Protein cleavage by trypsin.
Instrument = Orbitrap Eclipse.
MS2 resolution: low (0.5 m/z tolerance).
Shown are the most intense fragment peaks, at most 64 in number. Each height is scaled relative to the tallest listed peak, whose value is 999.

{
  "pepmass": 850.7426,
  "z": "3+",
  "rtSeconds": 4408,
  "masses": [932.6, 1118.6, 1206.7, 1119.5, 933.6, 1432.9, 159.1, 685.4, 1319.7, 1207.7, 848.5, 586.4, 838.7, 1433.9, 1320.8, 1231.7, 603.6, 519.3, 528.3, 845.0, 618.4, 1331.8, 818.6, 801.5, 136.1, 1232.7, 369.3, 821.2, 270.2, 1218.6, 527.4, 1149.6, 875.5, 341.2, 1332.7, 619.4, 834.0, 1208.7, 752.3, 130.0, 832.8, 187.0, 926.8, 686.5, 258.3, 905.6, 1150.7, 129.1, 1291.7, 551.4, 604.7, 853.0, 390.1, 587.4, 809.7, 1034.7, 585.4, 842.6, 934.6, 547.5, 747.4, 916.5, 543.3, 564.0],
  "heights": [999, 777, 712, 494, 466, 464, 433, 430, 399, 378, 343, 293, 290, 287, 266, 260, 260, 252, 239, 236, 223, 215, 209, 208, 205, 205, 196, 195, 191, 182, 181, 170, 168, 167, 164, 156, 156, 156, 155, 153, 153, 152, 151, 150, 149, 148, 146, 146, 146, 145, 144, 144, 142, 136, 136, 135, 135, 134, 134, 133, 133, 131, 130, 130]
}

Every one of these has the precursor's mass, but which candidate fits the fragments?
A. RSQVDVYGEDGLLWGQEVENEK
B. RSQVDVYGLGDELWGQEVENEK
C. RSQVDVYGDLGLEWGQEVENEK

The answer is A. Tally of matched b and y ions: 21 for A, 18 for B and 16 for C.

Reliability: 0.99
Fragment ions: y1-H2O or a1 (129.1), imm. Y (136.1), imm. W (159.1), y2-H2O (258.3), y3 (390.1), y4 (519.3), b5 (586.4), b5 isotope (587.4), y5 (618.4), b6 (685.4), b6 isotope (686.5), y6 (747.4), b15^2+ (838.7), precursor-H2O^3+ (845.0), b7 (848.5), y7 (875.5), b8 (905.6), y8 (932.6), b9 (1034.7), y9 (1118.6), y9 isotope (1119.5), b10 (1149.6), b10 isotope (1150.7), b11 (1206.7), b11 isotope (1207.7), y10 (1231.7), y10 isotope (1232.7), b12 (1319.7), b12 isotope (1320.8), b13 (1432.9), b13 isotope (1433.9)